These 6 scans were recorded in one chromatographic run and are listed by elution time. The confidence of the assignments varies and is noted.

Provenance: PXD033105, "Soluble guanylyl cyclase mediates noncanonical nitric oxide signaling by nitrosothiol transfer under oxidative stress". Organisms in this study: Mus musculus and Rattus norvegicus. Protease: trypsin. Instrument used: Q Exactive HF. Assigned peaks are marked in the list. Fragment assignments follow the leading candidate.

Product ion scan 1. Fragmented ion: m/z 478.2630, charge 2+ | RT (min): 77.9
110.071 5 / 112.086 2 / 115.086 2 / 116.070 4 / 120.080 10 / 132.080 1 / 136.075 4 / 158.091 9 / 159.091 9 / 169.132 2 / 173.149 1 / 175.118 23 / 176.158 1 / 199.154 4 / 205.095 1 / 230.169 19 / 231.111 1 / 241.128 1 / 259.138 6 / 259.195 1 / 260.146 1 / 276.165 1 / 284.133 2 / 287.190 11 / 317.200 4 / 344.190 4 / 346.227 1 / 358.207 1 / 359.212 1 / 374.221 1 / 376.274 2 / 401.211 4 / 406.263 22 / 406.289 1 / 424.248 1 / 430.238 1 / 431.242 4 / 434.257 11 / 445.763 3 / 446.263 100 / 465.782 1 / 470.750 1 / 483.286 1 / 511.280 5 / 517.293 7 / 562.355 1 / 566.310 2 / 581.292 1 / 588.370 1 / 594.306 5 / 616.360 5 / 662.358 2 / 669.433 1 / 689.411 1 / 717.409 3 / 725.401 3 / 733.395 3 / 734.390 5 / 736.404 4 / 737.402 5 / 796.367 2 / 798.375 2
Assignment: unidentified

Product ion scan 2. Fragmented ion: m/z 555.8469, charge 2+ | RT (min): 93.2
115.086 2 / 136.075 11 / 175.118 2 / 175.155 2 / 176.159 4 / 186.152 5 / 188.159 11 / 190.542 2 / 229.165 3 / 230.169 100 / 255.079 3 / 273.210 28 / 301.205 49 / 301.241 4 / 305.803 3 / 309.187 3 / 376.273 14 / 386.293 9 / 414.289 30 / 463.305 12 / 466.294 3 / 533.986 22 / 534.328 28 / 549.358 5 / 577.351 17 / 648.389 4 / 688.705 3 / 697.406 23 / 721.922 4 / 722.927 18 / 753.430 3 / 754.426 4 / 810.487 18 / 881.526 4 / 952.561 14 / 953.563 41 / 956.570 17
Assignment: unidentified

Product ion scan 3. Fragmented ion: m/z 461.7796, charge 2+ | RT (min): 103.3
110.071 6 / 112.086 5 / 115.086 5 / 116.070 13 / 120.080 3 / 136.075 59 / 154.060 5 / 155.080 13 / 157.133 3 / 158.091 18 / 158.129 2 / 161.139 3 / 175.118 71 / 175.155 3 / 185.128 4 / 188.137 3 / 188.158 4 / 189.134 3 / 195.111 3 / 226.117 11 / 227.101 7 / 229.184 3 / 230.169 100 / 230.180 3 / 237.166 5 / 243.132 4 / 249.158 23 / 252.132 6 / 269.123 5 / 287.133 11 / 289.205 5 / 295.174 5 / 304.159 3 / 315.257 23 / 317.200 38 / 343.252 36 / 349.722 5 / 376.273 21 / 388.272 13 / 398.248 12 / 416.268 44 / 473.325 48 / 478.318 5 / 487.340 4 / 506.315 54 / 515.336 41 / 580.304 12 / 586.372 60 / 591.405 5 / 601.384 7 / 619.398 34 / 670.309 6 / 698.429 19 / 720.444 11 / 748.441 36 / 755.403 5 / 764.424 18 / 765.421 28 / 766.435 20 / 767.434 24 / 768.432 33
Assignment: unknown

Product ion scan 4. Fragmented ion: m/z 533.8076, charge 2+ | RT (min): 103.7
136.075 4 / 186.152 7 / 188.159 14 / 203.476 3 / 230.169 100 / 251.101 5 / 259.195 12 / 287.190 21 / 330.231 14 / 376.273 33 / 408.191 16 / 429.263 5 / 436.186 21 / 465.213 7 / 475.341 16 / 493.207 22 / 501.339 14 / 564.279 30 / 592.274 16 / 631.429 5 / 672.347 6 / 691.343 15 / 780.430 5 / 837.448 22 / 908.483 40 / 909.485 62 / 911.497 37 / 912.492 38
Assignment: none found

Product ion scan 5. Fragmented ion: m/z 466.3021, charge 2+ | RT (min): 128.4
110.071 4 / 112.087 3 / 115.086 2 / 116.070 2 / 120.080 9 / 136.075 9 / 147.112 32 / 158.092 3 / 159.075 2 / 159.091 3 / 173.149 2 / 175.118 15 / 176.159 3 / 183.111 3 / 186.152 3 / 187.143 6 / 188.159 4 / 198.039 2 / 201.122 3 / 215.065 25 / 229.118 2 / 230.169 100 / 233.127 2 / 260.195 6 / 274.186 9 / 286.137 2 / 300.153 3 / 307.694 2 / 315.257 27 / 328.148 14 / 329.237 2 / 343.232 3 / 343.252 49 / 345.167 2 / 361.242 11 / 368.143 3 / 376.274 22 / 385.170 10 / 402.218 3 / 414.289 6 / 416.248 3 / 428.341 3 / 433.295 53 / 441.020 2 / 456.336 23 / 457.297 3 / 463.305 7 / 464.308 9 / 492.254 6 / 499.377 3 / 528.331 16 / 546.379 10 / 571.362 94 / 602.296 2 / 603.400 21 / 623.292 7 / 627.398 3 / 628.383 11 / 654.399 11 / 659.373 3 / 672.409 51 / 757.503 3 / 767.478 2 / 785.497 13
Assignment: no peptide assigned

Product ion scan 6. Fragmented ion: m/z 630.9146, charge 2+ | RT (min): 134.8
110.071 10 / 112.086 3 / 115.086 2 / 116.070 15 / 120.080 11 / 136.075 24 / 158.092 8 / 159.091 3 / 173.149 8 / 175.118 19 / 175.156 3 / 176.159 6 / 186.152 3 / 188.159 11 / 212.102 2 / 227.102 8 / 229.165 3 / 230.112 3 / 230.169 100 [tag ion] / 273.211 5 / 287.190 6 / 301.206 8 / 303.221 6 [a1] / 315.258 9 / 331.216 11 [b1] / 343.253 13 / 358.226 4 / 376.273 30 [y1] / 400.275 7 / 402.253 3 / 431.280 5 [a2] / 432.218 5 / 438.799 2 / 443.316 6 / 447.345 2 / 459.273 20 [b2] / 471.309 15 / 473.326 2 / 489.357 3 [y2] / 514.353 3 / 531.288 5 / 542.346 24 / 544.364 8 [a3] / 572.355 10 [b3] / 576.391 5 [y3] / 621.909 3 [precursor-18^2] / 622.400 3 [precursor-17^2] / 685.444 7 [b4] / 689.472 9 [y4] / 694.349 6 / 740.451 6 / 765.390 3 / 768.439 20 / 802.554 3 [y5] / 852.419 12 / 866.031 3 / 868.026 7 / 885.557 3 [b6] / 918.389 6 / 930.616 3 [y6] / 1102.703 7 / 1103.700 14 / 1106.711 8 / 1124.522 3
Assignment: [TMT6plex]-TQILSIK[TMT6plex], probability 85%
Theoretical neutral mass: 1259.8219 Da
Residues whose order the peaks leave open: none